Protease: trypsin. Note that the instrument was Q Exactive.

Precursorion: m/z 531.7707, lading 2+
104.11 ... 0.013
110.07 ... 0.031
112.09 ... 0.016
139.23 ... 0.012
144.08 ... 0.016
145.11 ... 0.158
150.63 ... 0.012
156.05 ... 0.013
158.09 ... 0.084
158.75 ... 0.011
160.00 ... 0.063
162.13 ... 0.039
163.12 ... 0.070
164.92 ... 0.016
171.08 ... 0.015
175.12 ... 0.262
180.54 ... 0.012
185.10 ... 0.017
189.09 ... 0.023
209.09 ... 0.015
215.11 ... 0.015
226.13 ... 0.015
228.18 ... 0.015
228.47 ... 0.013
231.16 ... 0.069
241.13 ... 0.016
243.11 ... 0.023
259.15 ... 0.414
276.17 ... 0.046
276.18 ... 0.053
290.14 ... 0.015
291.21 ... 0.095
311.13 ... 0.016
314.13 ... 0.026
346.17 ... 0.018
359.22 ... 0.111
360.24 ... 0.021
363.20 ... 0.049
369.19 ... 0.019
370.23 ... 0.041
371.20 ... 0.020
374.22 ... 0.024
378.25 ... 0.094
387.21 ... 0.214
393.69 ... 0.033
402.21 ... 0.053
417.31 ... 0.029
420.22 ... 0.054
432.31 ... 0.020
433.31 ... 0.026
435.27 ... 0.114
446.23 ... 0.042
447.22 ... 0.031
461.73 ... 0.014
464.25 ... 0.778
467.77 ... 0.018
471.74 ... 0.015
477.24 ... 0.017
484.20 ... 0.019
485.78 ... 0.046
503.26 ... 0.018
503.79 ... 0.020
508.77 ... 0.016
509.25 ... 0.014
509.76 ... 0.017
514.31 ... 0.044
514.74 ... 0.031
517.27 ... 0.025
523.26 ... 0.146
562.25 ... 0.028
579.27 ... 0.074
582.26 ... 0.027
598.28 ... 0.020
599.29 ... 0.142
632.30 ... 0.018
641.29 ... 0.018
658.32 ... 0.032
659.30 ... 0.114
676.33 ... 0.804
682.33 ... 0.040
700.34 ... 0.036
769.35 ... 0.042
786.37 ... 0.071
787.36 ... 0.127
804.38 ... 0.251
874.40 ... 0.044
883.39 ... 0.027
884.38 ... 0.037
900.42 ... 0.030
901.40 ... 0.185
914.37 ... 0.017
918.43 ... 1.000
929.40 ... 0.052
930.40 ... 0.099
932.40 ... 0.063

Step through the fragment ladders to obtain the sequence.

The precursor at m/z 531.7707, charge 2+, has a neutral mass of 1061.527 Da.

y series read C-terminus first; origin at water plus a proton (19.018):
y1 175.12: +156.10 = R
y2 276.17: +101.05 = T
y3 363.20: +87.03 = S
y4 464.25: +101.05 = T
y5 579.27: +115.02 = D
y6 676.33: +97.06 = P
y7 804.38: +128.05 = Q
Remaining mass between the last y ion and MH+: 258.15 = N with the terminal +144.10

The b ladder begins at 1.007 (a proton) and is read from the N-terminus:
b1 259.15: +258.14 = N with the terminal +144.10
b2 387.21: +128.06 = Q
b4 599.29: +212.08 = perhaps D + P (order unknown)
b5 700.34: +101.05 = T
b6 787.36: +87.02 = S
Beyond the last b ion, up to the whole peptide (MH+, less water): 257.16 = perhaps R + T (order unknown)

(+144.10)-NQPDTSTR matches; calculated mass 1061.522 Da.

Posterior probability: 99%
Assignments:
ion	m/z
y1	175.12
y2	276.17
y3	363.20
y4	464.25
y5	579.27
y6	676.33
y7	804.38
b1	259.15
b2	387.21
b4	599.29
b5	700.34
b6	787.36
y1-NH3	158.09
y3-NH3	346.17
y4-H2O	446.23
y4-NH3	447.22
y5-NH3	562.25
y6-H2O	658.32
y6-NH3	659.30
y7-H2O	786.37
y7-H2O²⁺	393.69
b4-NH3	582.26
b5-H2O	682.33
b6-H2O	769.35
a1	231.16
a2	359.22
prec-NH3²⁺	523.26
internal-TS-H2O	171.08
internal-TS	189.09
internal-TST	290.14
internal-PDT	314.13
R-NH3 immonium	112.09
cleaved tag	145.11